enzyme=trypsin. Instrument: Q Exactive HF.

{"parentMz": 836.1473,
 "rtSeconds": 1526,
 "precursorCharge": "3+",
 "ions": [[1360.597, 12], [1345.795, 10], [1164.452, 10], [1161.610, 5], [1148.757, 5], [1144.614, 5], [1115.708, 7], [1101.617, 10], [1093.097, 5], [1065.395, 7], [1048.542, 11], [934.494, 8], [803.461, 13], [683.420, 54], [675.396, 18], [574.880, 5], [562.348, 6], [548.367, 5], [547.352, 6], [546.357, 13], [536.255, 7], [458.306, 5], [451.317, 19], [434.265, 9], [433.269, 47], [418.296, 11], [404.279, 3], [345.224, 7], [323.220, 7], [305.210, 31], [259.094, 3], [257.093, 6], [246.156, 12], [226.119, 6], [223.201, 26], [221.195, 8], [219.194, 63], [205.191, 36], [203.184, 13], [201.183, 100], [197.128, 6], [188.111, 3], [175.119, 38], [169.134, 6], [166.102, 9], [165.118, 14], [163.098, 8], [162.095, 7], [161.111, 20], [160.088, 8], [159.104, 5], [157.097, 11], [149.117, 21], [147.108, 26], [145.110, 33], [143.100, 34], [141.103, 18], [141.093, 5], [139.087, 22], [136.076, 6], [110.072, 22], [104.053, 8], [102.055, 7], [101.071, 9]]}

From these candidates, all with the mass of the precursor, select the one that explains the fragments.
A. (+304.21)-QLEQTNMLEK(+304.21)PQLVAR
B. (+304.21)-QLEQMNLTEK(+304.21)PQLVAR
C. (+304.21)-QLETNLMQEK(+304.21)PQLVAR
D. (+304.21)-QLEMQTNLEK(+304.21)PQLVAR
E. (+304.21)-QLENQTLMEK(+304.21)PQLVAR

B, i.e. (+304.21)-QLEQMNLTEK(+304.21)PQLVAR.

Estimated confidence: 99%
Interpreted peaks: 175.119 [y1] | 246.156 [y2] | 345.224 [y3] | 458.306 [y4] | 683.420 [y6] | 1115.708 [y7] | 1345.795 [y9] | 433.269 [b1] | 546.357 [b2] | 675.396 [b3] | 803.461 [b4] | 934.494 [b5] | 1048.542 [b6] | 1161.610 [b7] | 1144.614 [b7-NH3] | 101.071 [Imm-Q] | 102.055 [Imm-E] | 104.053 [Imm-M] | 305.210 [intact tag]